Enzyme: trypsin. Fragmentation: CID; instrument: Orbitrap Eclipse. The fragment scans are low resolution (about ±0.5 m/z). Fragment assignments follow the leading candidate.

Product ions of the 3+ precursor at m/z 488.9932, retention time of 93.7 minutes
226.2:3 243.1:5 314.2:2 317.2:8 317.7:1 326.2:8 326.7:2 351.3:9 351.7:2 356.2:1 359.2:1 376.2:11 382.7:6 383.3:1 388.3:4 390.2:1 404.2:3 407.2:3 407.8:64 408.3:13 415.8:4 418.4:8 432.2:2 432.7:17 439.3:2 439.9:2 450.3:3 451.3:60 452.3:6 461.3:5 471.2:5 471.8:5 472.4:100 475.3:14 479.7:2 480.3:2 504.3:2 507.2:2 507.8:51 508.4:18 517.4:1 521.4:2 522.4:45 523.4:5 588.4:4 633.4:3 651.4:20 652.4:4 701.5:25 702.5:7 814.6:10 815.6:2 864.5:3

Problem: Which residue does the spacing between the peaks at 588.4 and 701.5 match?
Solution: That is a gap of 113.1, so it matches leucine or isoleucine (L/I) (residue mass 113.1).

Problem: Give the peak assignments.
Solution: {"451.3": "y1", "226.2": "y1^2+", "522.4": "y2", "651.4": "y3", "326.2": "y3^2+", "382.7": "y4^2+", "439.3": "y5^2+", "475.3": "y6^2+", "418.4": "b1", "517.4": "b2", "588.4": "b3", "701.5": "b4", "351.3": "b4^2+", "814.6": "b5", "407.8": "b5^2+", "472.4": "b6^2+", "507.8": "b7^2+", "633.4": "y3-H2O", "452.3": "y1 13C", "523.4": "y2 13C", "652.4": "y3 13C", "702.5": "b4 13C", "815.6": "b5 13C"}

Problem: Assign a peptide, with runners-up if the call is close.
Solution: (tmtpro)-IVALLEAK(tmtpro)
Assignment confidence: 99%

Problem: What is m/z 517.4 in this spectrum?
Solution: m/z 517.4 is identified as b2, representing the first 2 residues (IV), charge 1+.

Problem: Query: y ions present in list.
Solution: y1, y2, y3, y4, y5 and y6.